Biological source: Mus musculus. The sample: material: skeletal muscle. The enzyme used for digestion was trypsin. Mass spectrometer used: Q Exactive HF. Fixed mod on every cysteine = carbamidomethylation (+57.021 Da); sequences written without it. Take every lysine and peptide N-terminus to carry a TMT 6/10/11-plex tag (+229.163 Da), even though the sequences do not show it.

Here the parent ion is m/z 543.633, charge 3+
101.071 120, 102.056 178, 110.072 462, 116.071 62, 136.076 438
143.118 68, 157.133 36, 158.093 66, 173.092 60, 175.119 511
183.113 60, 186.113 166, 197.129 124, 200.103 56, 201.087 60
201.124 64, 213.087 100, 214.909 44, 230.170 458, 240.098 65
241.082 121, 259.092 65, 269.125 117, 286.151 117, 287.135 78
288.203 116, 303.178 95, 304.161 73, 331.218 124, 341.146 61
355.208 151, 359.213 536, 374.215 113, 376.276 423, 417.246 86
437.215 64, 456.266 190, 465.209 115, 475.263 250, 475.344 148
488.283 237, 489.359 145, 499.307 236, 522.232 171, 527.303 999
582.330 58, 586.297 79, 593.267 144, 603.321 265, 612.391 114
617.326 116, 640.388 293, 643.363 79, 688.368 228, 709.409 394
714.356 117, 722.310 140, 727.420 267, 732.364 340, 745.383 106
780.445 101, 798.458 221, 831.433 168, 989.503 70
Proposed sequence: EPAISAVEQTAQR
How sure: near certain, 99%
Other possibilities: none in contention
Elemental formula: C66[13C]4H118N19[15N]O24
Explained intensity: 59%
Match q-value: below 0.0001
Protein match: Titin (Ttn, A2ASS6)
Residues: 439-451
Taxon: Mus musculus
Residues whose order the peaks leave open: none
Labelled peaks:
527.303 → b3
359.213 → b1
175.119 → y1
230.170 → cleaved tag
709.409 → b5-H2O
732.364 → y6
640.388 → b4
727.420 → b5
603.321 → y5
475.263 → y4
499.307 → a3
798.458 → b6
456.266 → b2
102.056 → imm. E
831.433 → y7
331.218 → a1
101.071 → imm. Q
286.151 → y2-NH3
714.356 → y6-H2O
612.391 → a4
374.215 → y3
780.445 → b6-H2O
303.178 → y2
586.297 → y5-NH3
989.503 → y9
158.093 → y1-NH3
201.124 → int IS
183.113 → int IS-H2O
173.092 → int TA
200.103 → int AQ